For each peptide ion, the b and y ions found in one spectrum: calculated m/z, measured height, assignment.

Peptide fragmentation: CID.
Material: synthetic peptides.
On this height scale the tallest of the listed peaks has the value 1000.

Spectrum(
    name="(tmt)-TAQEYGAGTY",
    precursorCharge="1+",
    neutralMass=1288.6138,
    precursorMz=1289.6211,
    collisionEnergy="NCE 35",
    data={
    402.255: (60, "b_2"),
    530.314: (200, "b_3"),
    631.272: (170, "y_6"),
    659.356: (630, "b_4"),
    760.315: (20, "y_7"),
    822.419: (740, "b_5"),
    879.441: (690, "b_6"),
    888.373: (20, "y_8"),
    950.478: (1000, "b_7"),
    959.411: (30, "y_9"),
    1007.500: (460, "b_8"),
    1108.547: (880, "b_9")
}
)

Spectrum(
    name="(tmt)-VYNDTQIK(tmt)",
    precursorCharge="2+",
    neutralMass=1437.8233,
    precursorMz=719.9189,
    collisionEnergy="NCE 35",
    data={
    329.239: (710, "b_1"),
    359.737: (10, "y_4^2+"),
    376.276: (1000, "y_1"),
    417.250: (10, "y_5^2+"),
    474.272: (30, "y_6^2+"),
    489.360: (840, "y_2"),
    492.302: (460, "b_2"),
    606.345: (490, "b_3"),
    617.418: (230, "y_3"),
    721.372: (20, "b_4"),
    822.419: (140, "b_5"),
    833.493: (240, "y_5"),
    947.536: (430, "y_6"),
    950.478: (470, "b_6"),
    1063.562: (530, "b_7"),
    1110.599: (1000, "y_7")
}
)

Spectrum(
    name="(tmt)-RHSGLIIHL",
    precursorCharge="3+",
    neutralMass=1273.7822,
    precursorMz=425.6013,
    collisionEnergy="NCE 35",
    data={
    132.102: (10, "y_1"),
    269.161: (70, "y_2"),
    305.685: (30, "b_3^2+"),
    334.195: (10, "b_4^2+"),
    376.737: (20, "y_7^2+"),
    382.245: (680, "y_3"),
    386.271: (10, "b_1"),
    390.738: (30, "b_5^2+"),
    445.266: (20, "y_8^2+"),
    447.280: (350, "b_6^2+"),
    495.329: (30, "y_4"),
    503.822: (1000, "b_7^2+"),
    572.351: (330, "b_8^2+"),
    893.552: (20, "b_6")
}
)

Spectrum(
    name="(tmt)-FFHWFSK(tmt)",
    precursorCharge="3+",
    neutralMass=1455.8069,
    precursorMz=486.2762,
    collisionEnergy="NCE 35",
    data={
    331.187: (260, "b_3^2+"),
    376.276: (140, "y_1"),
    377.239: (60, "b_1"),
    398.731: (70, "y_4^2+"),
    424.226: (540, "b_4^2+"),
    463.308: (830, "y_2"),
    467.261: (70, "y_5^2+"),
    497.760: (210, "b_5^2+"),
    524.307: (180, "b_2"),
    541.276: (60, "b_6^2+"),
    610.376: (860, "y_3"),
    661.366: (1000, "b_3"),
    796.456: (90, "y_4"),
    847.445: (10, "b_4")
}
)

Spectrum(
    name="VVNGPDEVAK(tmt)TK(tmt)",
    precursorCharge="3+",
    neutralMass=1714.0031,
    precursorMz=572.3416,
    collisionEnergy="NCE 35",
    data={
    199.144: (66, "b_2"),
    313.187: (53, "b_3"),
    370.208: (53, "b_4"),
    376.276: (184, "y_1"),
    417.794: (211, "y_3^2+"),
    453.313: (303, "y_4^2+"),
    477.323: (197, "y_2"),
    502.847: (105, "y_5^2+"),
    619.851: (132, "b_10^2+"),
    624.882: (13, "y_7^2+"),
    670.375: (92, "b_11^2+"),
    673.408: (513, "y_8^2+"),
    701.919: (526, "y_9^2+"),
    711.331: (39, "b_7"),
    758.940: (1000, "y_10^2+"),
    808.475: (13, "y_11^2+"),
    810.399: (26, "b_8"),
    881.436: (13, "b_9")
}
)